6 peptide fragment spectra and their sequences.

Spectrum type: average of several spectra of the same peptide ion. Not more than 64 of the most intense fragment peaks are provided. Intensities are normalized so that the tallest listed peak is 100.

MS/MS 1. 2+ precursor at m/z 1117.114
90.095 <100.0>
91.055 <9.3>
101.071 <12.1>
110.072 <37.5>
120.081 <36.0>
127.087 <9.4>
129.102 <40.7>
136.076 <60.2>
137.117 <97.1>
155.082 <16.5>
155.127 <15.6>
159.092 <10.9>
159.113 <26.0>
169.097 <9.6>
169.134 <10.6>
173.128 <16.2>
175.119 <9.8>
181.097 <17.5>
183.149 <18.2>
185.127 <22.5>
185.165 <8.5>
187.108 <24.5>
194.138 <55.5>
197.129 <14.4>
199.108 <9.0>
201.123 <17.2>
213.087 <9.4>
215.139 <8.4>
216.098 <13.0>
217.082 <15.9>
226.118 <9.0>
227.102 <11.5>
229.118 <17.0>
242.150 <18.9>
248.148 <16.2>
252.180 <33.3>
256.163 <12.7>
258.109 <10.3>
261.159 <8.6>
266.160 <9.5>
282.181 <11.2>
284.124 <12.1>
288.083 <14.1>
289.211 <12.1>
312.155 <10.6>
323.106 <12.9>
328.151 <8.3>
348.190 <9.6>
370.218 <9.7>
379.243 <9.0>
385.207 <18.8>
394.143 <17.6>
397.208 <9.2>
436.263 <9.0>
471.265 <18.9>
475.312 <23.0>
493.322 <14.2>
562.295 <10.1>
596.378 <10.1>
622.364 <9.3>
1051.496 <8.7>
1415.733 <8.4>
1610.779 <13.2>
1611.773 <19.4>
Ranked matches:
  K[+8.0142]EIGPLATPDVLHWTDSLPK[+8.0142], probability 0.90
Bonds covered: 6 of 19 | Order not fixed by the main ion series: K1-E2, P5-T8, P9-L18
Ion assignments: 110.072 [H immonium], 137.117 [y1-H2O], 155.127 [y1], 159.092 [W immonium], 248.148 [b2-H2O], 252.180 [y2], 266.160 [b2], 379.243 [b3], 436.263 [b4], 1415.733 [y12]

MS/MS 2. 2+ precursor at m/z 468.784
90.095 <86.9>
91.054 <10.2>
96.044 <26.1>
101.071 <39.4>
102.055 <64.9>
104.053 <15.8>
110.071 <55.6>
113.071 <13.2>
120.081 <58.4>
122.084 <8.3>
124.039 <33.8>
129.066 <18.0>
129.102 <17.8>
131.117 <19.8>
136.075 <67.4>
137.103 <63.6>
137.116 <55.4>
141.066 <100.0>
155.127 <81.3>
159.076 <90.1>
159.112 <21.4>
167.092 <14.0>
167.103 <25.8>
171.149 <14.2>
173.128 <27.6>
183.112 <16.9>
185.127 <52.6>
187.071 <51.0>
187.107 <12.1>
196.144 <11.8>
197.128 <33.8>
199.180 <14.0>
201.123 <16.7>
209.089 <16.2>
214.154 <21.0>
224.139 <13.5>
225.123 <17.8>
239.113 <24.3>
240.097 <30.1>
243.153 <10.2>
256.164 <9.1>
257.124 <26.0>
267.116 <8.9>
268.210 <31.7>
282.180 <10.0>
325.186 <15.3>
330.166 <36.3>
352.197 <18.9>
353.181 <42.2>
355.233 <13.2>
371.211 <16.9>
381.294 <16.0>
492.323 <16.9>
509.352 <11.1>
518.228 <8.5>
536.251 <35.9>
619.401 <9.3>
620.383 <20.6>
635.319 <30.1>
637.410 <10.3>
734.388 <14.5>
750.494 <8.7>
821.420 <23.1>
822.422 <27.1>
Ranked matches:
  GELQQLIK[+8.0142], probability 0.99
Bonds covered: 6 of 7 | Order not fixed by the main ion series: G1-E2
Ion assignments: 101.071 [Q immonium], 102.055 [E immonium], 137.116 [y1-H2O], 155.127 [y1], 159.076 [a2], 187.071 [b2], 268.210 [y2], 381.294 [y3], 492.323 [y4-NH3], 509.352 [y4], 620.383 [y5-NH3], 637.410 [y5], 750.494 [y6]

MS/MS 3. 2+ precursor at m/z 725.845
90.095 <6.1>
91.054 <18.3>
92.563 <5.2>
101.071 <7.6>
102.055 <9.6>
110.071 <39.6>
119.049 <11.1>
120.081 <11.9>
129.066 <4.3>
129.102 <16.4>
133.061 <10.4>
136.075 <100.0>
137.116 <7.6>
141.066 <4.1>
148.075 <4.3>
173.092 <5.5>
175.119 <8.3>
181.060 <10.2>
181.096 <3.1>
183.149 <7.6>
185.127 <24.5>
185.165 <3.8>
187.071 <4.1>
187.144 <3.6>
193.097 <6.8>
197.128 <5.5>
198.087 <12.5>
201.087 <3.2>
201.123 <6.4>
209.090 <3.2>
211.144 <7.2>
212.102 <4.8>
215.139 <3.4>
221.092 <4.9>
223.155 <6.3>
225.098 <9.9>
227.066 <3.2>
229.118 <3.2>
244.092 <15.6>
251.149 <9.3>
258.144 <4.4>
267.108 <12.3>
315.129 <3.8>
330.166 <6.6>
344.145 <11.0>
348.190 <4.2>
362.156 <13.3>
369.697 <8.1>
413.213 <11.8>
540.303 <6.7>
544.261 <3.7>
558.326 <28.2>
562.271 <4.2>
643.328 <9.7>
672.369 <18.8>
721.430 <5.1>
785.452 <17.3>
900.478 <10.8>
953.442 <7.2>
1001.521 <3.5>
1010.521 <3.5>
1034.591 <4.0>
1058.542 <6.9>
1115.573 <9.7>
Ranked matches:
  YGDGGTDINPLYR[+10.0083], probability 0.99
Bonds covered: 10 of 12 | Order not fixed by the main ion series: Y1-G2, P10-L11
Ion assignments: 136.075 [Y immonium], 185.127 [y1], 193.097 [a2], 221.092 [b2], 330.166 [int. TDI], 348.190 [y2], 558.326 [y4], 672.369 [y5], 785.452 [y6], 900.478 [y7], 1001.521 [y8], 1058.542 [y9], 1115.573 [y10]

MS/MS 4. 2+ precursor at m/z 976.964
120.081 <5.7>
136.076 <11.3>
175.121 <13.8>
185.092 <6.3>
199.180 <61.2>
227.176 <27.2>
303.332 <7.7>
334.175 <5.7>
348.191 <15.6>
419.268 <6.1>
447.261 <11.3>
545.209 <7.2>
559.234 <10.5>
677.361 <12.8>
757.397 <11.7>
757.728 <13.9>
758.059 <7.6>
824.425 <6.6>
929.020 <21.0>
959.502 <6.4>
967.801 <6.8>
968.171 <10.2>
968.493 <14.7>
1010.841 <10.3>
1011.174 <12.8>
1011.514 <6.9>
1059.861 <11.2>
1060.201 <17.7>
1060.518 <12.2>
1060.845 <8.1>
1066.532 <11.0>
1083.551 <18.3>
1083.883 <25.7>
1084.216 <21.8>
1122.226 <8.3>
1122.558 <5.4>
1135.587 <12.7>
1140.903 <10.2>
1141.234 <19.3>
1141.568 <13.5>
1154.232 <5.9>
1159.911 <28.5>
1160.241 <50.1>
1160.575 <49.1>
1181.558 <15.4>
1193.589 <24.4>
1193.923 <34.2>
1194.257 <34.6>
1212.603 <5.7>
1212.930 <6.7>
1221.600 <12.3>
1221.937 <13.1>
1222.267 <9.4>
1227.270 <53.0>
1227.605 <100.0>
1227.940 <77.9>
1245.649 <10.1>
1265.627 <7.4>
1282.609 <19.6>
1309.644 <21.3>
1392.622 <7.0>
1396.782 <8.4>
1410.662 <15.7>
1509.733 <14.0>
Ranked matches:
  C[+57.0215]QQQVPEM[+15.9949]YLDVLASR, probability 0.90
Bonds covered: 5 of 15 | Order not fixed by the main ion series: C1-Q4, M8-S15
Ion assignments: 136.076 [Y immonium], 175.121 [y1], 545.209 [b4], 824.425 [y14-NH3++], 1066.532 [y9-NH3], 1083.551 [y9], 1212.603 [y10], 1245.649 [y11-CH4SO], 1309.644 [y11]

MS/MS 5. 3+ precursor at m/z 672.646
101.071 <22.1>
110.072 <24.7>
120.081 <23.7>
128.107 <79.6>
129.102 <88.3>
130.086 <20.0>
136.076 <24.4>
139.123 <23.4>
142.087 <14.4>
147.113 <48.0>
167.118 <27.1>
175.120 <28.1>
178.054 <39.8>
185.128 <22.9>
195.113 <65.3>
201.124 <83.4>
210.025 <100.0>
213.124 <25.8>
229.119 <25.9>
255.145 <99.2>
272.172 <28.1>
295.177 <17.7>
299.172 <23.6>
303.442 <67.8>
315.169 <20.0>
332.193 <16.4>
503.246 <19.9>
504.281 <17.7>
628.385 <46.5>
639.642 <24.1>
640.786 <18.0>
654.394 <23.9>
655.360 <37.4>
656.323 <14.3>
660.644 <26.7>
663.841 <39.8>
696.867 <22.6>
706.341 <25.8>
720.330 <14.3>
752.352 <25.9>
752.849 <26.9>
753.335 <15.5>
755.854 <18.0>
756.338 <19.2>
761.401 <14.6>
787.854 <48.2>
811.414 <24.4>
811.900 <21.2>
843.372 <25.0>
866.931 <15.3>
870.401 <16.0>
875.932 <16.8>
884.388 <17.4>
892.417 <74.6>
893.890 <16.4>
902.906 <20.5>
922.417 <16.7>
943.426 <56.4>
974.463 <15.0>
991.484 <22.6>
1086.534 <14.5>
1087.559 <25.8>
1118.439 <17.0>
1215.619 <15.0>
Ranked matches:
  [+42.0106]-LGTQANNM[+15.9949]HVWSDATGQK, probability 0.98
Bonds covered: 8 of 17 | Order not fixed by the main ion series: L1-G2, T3-Q4, A5-H9, S12-D13, A14-T15, G16-Q17
Ion assignments: 101.071 [Q immonium], 110.072 [H immonium], 128.107 [a1], 129.102 [y1-H2O], 130.086 [y1-NH3], 147.113 [y1], 185.128 [a2], 195.113 [b2-H2O], 213.124 [b2], 315.169 [y3-NH3], 332.193 [y3], 504.281 [y5], 706.341 [y7], 755.854 [y14-CH4SO++], 787.854 [y14++], 843.372 [y15-NH3++], 892.417 [y8], 893.890 [y16-NH3++], 974.463 [y9-NH3], 991.484 [y9]

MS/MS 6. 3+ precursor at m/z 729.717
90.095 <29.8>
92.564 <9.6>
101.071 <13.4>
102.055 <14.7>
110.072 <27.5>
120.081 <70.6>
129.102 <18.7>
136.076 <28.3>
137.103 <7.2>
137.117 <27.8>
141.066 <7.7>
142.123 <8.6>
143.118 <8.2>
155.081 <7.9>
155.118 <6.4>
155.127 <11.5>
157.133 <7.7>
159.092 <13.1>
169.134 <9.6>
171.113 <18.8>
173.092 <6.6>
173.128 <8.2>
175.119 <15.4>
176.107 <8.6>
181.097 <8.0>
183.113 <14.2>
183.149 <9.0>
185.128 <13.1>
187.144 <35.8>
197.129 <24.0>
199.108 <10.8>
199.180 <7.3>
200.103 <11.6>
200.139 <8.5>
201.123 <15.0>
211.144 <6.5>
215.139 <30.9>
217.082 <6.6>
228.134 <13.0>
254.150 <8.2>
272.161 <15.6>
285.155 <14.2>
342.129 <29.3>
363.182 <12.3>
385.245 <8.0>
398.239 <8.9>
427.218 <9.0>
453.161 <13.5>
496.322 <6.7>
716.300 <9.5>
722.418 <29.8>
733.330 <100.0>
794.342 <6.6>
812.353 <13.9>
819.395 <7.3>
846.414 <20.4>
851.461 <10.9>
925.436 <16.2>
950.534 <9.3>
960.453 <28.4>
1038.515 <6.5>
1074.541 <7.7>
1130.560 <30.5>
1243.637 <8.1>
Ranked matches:
  SDK[+8.0142]ASEGELLAQVEPEDLIK[+8.0142], probability 0.90
Bonds covered: 8 of 19 | Order not fixed by the main ion series: S1-E8, A11-Q12, P15-E16, D17-I19
Ion assignments: 101.071 [Q immonium], 102.055 [E immonium], 137.117 [y1-H2O], 155.127 [y1], 496.322 [y4], 722.418 [y6], 794.342 [b8-H2O], 812.353 [b8], 846.414 [b16++], 851.461 [y7], 925.436 [b9], 950.534 [y8], 1038.515 [b10]

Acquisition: The sample derives from Escherichia coli. Fragmentation mode: HCD.